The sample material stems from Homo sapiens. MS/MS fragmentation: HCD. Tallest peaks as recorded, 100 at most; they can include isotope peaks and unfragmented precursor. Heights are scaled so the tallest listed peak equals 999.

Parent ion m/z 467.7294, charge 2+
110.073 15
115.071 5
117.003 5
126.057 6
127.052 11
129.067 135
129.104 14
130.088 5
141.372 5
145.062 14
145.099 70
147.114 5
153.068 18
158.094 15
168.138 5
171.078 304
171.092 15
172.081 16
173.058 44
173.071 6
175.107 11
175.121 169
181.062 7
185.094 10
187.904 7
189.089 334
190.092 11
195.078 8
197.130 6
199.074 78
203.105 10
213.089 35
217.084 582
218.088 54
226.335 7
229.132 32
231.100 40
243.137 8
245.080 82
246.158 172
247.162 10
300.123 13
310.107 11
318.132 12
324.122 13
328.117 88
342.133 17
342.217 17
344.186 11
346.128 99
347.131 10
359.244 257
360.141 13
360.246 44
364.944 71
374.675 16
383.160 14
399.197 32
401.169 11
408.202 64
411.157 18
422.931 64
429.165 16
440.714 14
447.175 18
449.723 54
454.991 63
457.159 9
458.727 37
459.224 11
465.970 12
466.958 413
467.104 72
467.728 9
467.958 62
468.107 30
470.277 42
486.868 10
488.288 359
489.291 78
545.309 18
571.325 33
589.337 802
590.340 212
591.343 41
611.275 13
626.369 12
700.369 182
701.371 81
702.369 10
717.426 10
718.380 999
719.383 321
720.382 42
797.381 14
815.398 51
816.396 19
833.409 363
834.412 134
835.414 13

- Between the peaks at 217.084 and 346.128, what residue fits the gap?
  Measured gap 129.044 versus residue mass 129.043: a match to glutamate (E).

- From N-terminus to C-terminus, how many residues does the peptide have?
  The peptide has 8 residues.

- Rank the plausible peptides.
  1) TDETELAR, confident, 99%

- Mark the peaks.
  718.380,y6
589.337,y5
217.084,b2
833.409,y7
488.288,y4
189.089,a2
719.383,y6 isotope
359.244,y3
590.340,y5 isotope
700.369,y6-H2O
246.158,y2
175.121,y1
834.412,y7 isotope
346.128,b3
328.117,b3-H2O
245.080,int(DE)
701.371,y6-H2O isotope
489.291,y4 isotope
199.074,b2-H2O
408.202,y7-H2O 2+
218.088,b2 isotope
815.398,y7-H2O
360.246,y3 isotope
470.277,y4-H2O
720.382,y6 2nd isotope
591.343,y5 2nd isotope
231.100,int(ET)
458.727,precursor-H2O 2+
213.089,int(ET-H2O)
571.325,y5-H2O
229.132,y2-NH3
816.396,y7-H2O isotope
447.175,b4
342.217,y3-NH3
429.165,b4-H2O
158.094,y1-NH3
835.414,y7 2nd isotope
318.132,a3
459.224,precursor-H2O 2+ isotope
190.092,a2 isotope
344.186,int(TEL)
203.105,int(ET-CO)
702.369,y6-H2O 2nd isotope
347.131,b3 isotope
247.162,y2 isotope
243.137,int(EL)